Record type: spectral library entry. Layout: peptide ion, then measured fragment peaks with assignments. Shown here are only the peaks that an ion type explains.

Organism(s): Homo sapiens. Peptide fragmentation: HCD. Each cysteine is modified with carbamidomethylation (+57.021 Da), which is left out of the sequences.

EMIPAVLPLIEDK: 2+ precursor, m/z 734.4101
102.06 5 a(1)
104.05 4 Imm-M
129.10 12 y(1)-H2O
130.09 5 y(1)-NH3
141.10 15 PA-CO internal
147.11 9 y(1)
169.10 32 PA internal
183.15 6 IP-CO internal
185.17 3 VL-CO internal
211.14 8 IP internal
213.16 2 VL internal
215.14 3 IE-CO internal
233.10 60 a(2)
243.08 12 b(2)-H2O
243.13 1 IE internal
261.09 97 b(2)
262.14 5 y(2)
268.17 36 PAV internal
282.18 3 IPA internal
324.23 6 LPL internal
356.16 4 b(3)-H2O
373.17 5 y(3)-H2O
374.17 7 b(3)
381.25 21 IPAV internal
391.18 5 y(3)
437.31 2 LPLI internal
453.27 6 PLIE internal
478.30 4 PAVLP internal
504.27 7 y(4)
524.25 2 b(5)-H2O
547.83 39 y(10)++
568.30 7 PLIED internal
591.39 7 PAVLPL internal
604.37 2 y(11)++
617.35 3 y(5)
641.34 3 b(6)
696.39 3 y(6)-H2O
714.40 80 y(6)
827.49 28 y(7)
926.56 22 y(8)
997.59 21 y(9)
1094.65 100 y(10)
Reliability: high

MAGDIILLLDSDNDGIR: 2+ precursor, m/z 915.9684
175.09 5 a(2)
175.12 32 y(1)
199.18 11 II-CO internal
201.12 8 DI-CO internal
203.09 11 b(2)
227.18 14 II internal
229.12 8 DI internal
244.09 8 AGD internal
286.14 10 GDI internal
345.22 40 y(3)
375.13 39 b(4)
460.22 12 a(5)
470.20 9 b(5)-H2O
488.22 36 b(5)
574.29 30 y(5)
601.30 27 b(6)
776.35 49 y(7)
891.38 84 y(8)
1004.46 100 y(9)
1117.54 92 y(10)
1230.63 88 y(11)
1343.73 57 y(12)
Reliability: high

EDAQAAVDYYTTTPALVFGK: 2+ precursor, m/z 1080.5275
200.10 28 AQ internal
204.13 16 y(2)
242.15 6 AAV internal
245.08 16 b(2)
271.14 13 AQA internal
282.18 7 PAL internal
298.10 19 b(3)-H2O
315.13 27 DAQ internal
316.11 16 b(3)
351.20 51 y(3)
386.17 16 DAQA internal
426.16 23 b(4)-H2O
444.17 16 b(4)
450.27 34 y(4)
497.20 46 b(5)-H2O
515.21 31 b(5)
528.32 5 PALVF internal
541.23 6 VDYY internal
563.36 11 y(5)
568.23 26 b(6)-H2O
586.24 43 b(6)
667.31 14 b(7)-H2O
668.29 5 b(7)-NH3
685.31 18 b(7)
731.44 100 y(7)
782.33 4 b(8)-H2O
800.34 6 b(8)
832.50 21 y(8)
933.54 26 y(9)
963.40 6 b(9)
1034.59 43 y(10)
1197.64 44 y(11)
1360.71 35 y(12)
1475.74 83 y(13)
1574.81 50 y(14)
1645.84 27 y(15)
1716.88 15 y(16)
Reliability: high

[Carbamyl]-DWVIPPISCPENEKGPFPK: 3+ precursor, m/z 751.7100
120.08 2 Imm-F
129.10 5 y(1)-H2O
133.04 1 Imm-C(cam)
147.11 2 y(1)
155.08 2 GP internal
159.04 1 b(1)
159.09 63 Imm-W
167.12 2 PP-CO internal
173.13 1 IS-CO internal
183.15 9 IP-CO internal
195.11 3 PP internal
201.12 1 IS internal
211.14 6 IP internal
226.15 4 y(2)-H2O
244.17 19 y(2)
248.07 1 SC internal
258.16 3 WV-CO internal
286.15 3 WV internal
298.17 3 PIS internal
308.20 8 IPP internal
317.12 3 a(2)
327.10 16 b(2)-H2O
345.12 71 b(2)
395.23 4 PPIS internal
416.19 7 a(3)
444.19 47 b(3)
458.21 2 PISC internal
488.29 3 y(4)
545.31 10 y(5)
555.26 6 PPISC internal
557.27 2 b(4)
571.79 2 y(10)++
598.28 1 PENEK internal
651.81 1 y(11)++
673.41 4 y(6)
695.33 2 y(12)++
800.39 14 y(14)++
839.91 6 y(15)-H2O++
840.41 7 y(15)-NH3++
848.92 100 y(15)++
905.46 3 y(16)++
916.48 2 y(8)
1124.58 1 y(10)-H2O
1142.58 15 y(10)
1302.61 4 y(11)
1389.65 8 y(12)
1502.73 2 y(13)
1599.78 5 y(14)
Reliability: fairly high

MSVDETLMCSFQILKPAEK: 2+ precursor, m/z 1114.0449
169.10 4 PA internal
191.08 4 a(2)
201.07 2 b(2)-H2O
219.08 5 b(2)
242.15 3 QI internal
245.08 5 DE internal
258.14 4 y(2)-H2O
276.16 4 y(2)
298.14 12 PAE internal
300.14 5 b(3)-H2O
328.11 4 DET-H2O internal
346.12 5 DET internal
347.19 4 y(3)
405.16 4 LMC internal
431.18 4 SVDE internal
433.17 5 b(4)
444.24 100 y(4)
445.19 4 VDET internal
544.20 3 b(5)-H2O
572.34 31 y(5)
663.26 4 b(6)
685.43 17 y(6)
726.36 4 y(12)++
758.34 10 b(7)-H2O
776.35 3 b(7)
798.50 14 y(7)
833.44 3 y(14)++
907.39 5 b(8)
926.56 5 y(8)
1105.03 10 p-H2O++
1160.66 11 y(10)
1320.70 33 y(11)
1451.74 30 y(12)
1542.65 4 b(13)
1564.83 15 y(13)
1665.85 13 y(14)
Reliability: high

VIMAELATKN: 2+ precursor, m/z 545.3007
133.06 9 y(1)
175.09 5 MA-CO internal
185.16 100 a(2)
201.09 3 AE internal
203.08 7 MA internal
212.14 3 TK-H2O internal
213.16 49 b(2)
217.14 4 IM-CO internal
230.15 16 TK internal
243.13 2 EL internal
244.13 2 y(2)-NH3
245.13 2 IM internal
261.15 15 y(2)
283.17 4 ATK-H2O internal
286.18 2 LAT internal
296.16 1 AEL-H2O internal
301.19 4 ATK internal
314.17 5 AEL internal
316.17 2 IMA internal
332.13 13 MAE internal
344.20 7 b(3)
362.20 18 y(3)
385.21 6 AELA internal
415.23 5 y(4)-H2O
433.24 15 y(4)
439.23 2 y(8)++
445.21 8 IMAE internal
657.36 5 b(6)
675.37 15 y(6)
728.39 4 b(7)
729.38 3 y(7)-NH3
746.40 32 y(7)
859.43 5 y(8)-H2O
860.42 7 y(8)-NH3
877.44 79 y(8)
990.52 6 y(9)
Reliability: high